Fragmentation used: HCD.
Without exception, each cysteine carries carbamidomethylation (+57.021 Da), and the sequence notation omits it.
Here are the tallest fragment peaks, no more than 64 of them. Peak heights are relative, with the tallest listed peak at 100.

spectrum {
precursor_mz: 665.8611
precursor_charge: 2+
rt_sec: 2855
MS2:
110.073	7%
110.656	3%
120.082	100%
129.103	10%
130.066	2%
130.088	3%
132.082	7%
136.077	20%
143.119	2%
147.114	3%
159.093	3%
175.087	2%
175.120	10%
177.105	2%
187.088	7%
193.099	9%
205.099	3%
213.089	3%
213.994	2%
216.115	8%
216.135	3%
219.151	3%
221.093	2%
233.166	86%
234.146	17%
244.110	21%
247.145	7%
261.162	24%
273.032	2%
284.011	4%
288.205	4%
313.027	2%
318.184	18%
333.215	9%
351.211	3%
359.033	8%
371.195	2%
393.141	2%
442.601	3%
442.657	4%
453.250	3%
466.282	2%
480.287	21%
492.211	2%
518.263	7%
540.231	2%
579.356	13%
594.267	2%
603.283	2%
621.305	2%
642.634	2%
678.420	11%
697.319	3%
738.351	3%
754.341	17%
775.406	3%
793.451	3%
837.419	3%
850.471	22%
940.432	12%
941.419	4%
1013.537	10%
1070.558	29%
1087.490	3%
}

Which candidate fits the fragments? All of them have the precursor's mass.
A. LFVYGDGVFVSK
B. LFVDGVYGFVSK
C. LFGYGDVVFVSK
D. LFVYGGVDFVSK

C. b and y ions matched to peaks: 7 for A, 6 for B, 12 for C and 6 for D.

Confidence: 99%
Explained peaks: 120.082 (immonium F); 233.166 (a2); 1070.558 (y10); 261.162 (b2); 850.471 (y8); 480.287 (y4); 136.077 (immonium Y); 318.184 (b3); 234.146 (y2); 579.356 (y5); 678.420 (y6); 1013.537 (y9); 129.103 (y1-H2O); 333.215 (y3); 193.099 (internal-GY-CO); 247.145 (internal-VF); 147.114 (y1); 219.151 (internal-VF-CO); 205.099 (internal-FG); 216.135 (y2-H2O); 793.451 (y7); 130.088 (y1-NH3); 221.093 (internal-GY); 371.195 (internal-GDVV); 393.141 (internal-GYGD); 177.105 (internal-FG-CO)